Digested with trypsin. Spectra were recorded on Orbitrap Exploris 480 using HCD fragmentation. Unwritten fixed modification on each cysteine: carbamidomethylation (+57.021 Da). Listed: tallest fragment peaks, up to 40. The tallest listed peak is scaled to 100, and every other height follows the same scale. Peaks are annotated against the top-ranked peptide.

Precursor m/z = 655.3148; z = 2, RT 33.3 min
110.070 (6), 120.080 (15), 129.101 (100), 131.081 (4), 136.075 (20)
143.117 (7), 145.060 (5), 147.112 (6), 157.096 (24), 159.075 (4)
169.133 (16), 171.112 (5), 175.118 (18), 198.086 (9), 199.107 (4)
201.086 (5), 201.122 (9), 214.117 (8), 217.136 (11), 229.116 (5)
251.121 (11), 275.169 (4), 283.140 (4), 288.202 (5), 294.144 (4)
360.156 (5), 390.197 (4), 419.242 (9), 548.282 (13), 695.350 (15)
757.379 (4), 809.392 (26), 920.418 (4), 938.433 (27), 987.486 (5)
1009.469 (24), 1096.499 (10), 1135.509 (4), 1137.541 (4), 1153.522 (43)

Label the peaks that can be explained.
175.118 -> y1 +R, 288.202 -> y2 +L, 419.242 -> y3 +M, 548.282 -> y4 +E, 695.350 -> y5 +F, 809.392 -> y6 +N, 938.433 -> y7 +E, 1009.469 -> y8 +A, 1096.499 -> y9 +S, 1153.522 -> y10 +G, 157.096 -> b2 +GV, 214.117 -> b3 +G, 1135.509 -> b11, 920.418 -> y7-H2O, 283.140 -> b4-H2O, 129.101 -> a2, 131.081 -> int SA-CO, 145.060 -> int GS, 159.075 -> int SA, 201.086 -> int AE, 120.080 -> imm F

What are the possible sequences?
GVGSAENFEMLR (prob. 99%)

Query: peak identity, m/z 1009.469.
The peak at m/z 1009.469 is the ion y8, which here means the last 8 residues (AENFEMLR), charge 1+.